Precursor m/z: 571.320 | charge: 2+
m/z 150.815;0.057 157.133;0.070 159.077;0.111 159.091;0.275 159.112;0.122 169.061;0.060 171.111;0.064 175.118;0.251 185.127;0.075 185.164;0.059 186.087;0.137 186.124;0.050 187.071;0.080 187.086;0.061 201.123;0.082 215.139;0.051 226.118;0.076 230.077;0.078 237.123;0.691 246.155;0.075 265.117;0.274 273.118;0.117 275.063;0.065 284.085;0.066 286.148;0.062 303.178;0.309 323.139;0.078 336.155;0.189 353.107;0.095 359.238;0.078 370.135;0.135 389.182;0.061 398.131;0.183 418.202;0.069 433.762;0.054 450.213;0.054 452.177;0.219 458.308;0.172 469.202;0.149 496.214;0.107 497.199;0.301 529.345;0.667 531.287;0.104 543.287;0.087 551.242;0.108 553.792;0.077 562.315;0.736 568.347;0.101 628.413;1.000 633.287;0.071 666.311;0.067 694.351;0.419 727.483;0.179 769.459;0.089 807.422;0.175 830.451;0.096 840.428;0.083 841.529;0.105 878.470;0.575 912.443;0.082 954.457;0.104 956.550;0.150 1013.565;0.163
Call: QGDNVVAVLAR
Probability correct: 0.99
Explained intensity: 51%
Backbone bonds with an ion: 10 of 10
Order not fixed by the main ion series: none
Assigned peaks: LA-CO internal 157.133, b2-NH3 169.061, VA internal 171.111, y1 175.118, LA internal 185.127, b2 186.087, DN internal 230.077, y2 246.155, a3 273.118, b3-NH3 284.085, y3 359.238, b4-NH3 398.131, y4 458.308, b5-H2O 496.214, b5-NH3 497.199, y5 529.345, precursor-H2O++ 562.315, y6 628.413, y7 727.483, y8 841.529, b9-H2O 878.470, y9 956.550, y10 1013.565
Probable second peptide in the scan: TYALYLDQR, charge 2, m/z 571.80; its peaks: b2 265.117, y2 303.178, b3 336.155, y3 418.202, y4 531.287, y5 694.351

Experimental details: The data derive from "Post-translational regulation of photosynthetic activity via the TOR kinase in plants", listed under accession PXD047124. The analysed material came from Nicotiana benthamiana. Recorded for this sample: material: leaf; treatment: biotin labelling; extract: streptavidin enrichment of biotinylated proteins. Digested with trypsin. Run on Q Exactive, fragmented with HCD.